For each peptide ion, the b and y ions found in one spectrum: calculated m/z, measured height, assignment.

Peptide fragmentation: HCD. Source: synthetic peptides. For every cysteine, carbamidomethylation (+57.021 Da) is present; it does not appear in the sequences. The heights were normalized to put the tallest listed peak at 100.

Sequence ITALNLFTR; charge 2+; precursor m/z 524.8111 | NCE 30
175.119 6 y1
215.139 24 b2
276.167 4 y2
286.176 8 b3
423.235 15 y3
468.269 3 y8²⁺
536.319 14 y4
650.362 43 y5
763.446 32 y6
834.483 100 y7
935.531 48 y8

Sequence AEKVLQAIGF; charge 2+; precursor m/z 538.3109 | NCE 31
166.086 57 y1
201.087 6 b2
223.108 100 y2
329.182 4 b3
335.200 9 b6²⁺
336.192 9 y3
370.719 13 b7²⁺
407.229 4 y4
428.250 14 b4
535.287 7 y5
541.334 17 b5
648.372 1 y6
669.393 17 b6
740.430 61 b7
853.514 26 b8
875.535 6 y8
910.536 8 b9

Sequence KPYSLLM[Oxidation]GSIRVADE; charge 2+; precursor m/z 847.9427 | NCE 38
148.060 15 y1
226.155 61 b2
263.087 8 y2
389.218 41 b3
476.250 21 b4
589.334 23 b5
789.410 19 y7
846.432 100 y8
993.467 33 y9
1106.551 24 y10
1219.635 11 y11
1306.667 24 y12
1469.730 9 y13
1566.783 11 y14